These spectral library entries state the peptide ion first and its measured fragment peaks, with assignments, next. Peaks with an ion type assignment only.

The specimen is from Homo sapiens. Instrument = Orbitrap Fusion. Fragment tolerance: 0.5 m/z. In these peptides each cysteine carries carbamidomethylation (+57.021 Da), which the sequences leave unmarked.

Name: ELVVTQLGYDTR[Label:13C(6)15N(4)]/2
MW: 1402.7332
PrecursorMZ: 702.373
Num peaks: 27
185.10 13 y1
215.11 61 a2
225.14 13 b2-H2O
243.11 76 b2
268.14 7 y2-H2O
286.12 75 y2
324.17 17 b3-H2O
342.15 25 b3
401.15 6 y3
423.27 5 b4-H2O
524.33 5 b5-H2O
564.28 6 y4
621.26 44 y5
622.29 11 y5 isotope
734.35 36 y6
735.35 10 y6 isotope
844.32 5 y7-H2O
845.39 11 y7-NH3
862.39 25 y7
863.40 12 y7 isotope
945.41 6 y8-H2O
963.41 100 y8
964.42 43 y8 isotope
1062.50 72 y9
1063.48 35 y9 isotope
1161.58 23 y10
1162.55 15 y10 isotope
Certainty: secure

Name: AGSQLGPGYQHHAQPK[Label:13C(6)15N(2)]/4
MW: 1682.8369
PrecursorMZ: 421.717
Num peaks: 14
155.04 47 y1
198.08 32 b3-H2O
216.09 40 b3
234.16 29 y2-H2O
252.15 100 y2
326.17 34 b4-H2O or b8-H2O^2
344.13 27 b4
363.25 35 y6^2
391.10 13 y10^3
410.15 12 y11^3
451.25 22 y4
537.35 23 y9^2
588.31 23 y5
725.38 21 y6
Certainty: secure

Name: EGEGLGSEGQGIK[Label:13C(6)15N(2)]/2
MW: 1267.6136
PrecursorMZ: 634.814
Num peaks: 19
137.09 23 y1-H2O
155.10 14 y1
159.03 15 a2
169.09 20 b2-H2O
187.06 41 b2
298.07 16 b3-H2O
325.23 19 y3
355.08 35 b4-H2O
356.11 9 b4-H2O isotope
458.24 9 a5
510.31 24 y5
639.32 13 y6
726.37 21 y7
765.37 10 y8-H2O
783.35 100 y8
784.33 35 y8 isotope
896.41 15 y9
953.41 27 y10
954.39 13 y10 isotope
Certainty: secure

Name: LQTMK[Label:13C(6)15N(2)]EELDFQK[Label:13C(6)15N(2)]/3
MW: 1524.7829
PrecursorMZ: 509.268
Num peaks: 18
137.14 100 y1-H2O
155.10 21 y1
225.11 17 b2-NH3
242.12 18 b2
265.16 14 y2-H2O
266.15 22 y2-NH3
283.15 10 y2
395.22 9 y9^3
430.23 23 y3
526.97 19 y8^2
545.22 17 y4
658.32 13 y5
787.38 15 y6
898.45 9 y7-H2O
916.40 24 y7
917.32 15 y7 isotope
1052.47 19 y8
1053.47 10 y8 isotope
Certainty: secure